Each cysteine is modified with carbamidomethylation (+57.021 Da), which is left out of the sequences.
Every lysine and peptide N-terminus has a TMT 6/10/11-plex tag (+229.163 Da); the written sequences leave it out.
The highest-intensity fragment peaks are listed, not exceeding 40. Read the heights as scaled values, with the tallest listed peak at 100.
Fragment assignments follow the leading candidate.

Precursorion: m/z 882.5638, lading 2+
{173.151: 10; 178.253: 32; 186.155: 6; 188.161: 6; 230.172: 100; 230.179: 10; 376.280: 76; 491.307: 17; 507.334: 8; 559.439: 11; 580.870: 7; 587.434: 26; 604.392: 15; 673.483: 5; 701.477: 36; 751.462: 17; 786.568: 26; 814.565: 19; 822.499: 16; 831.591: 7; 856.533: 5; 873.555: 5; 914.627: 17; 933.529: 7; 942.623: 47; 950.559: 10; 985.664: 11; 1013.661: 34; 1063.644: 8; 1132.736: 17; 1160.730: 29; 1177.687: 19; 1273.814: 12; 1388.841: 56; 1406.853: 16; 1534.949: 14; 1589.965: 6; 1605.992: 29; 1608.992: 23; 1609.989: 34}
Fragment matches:
ion	m/z
y_1 +K	376.28
y_2 +D	491.31
y_3 +L	604.39
y_4 +F	751.46
y_5 +A	822.50
y_6 +Q	950.56
y_7 +L	1063.64
y_8 +N	1177.69
b_1 +K	587.43
b_2 +N	701.48
b_3 +L	814.57
b_4 +Q	942.62
b_5 +A	1013.66
b_5²⁺	507.33
b_6 +F	1160.73
b_6²⁺	580.87
b_7 +L	1273.81
b_8 +D	1388.84
y_6-NH3	933.53
a_1	559.44
a_2	673.48
a_3	786.57
a_4	914.63
a_5	985.66
a_6	1132.74
prec-H2O²⁺	873.56
cleaved tag	230.17
Peptide matches:
1) KNLQAFLDK (0.99)
Modified residues: only the fixed ones
Molecular formula: C73[13C]12H141N16[15N]3O20
Calculated monoisotopic mass: 1763.0914 Da
Mass error: +12.3 ppm
Explained intensity: 77%
Cleavages seen: 8 of 8
Species: Desulfitobacterium hafniense
Order taken from the database: none

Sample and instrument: The biological source of the sample is Desulfitobacterium hafniense DCB-2. The sample: strain: DCB-2; material: cells; extract: OFF-Gel peptide fraction; fraction: 11. Protease used: trypsin. Acquired on Orbitrap Fusion Lumos with HCD.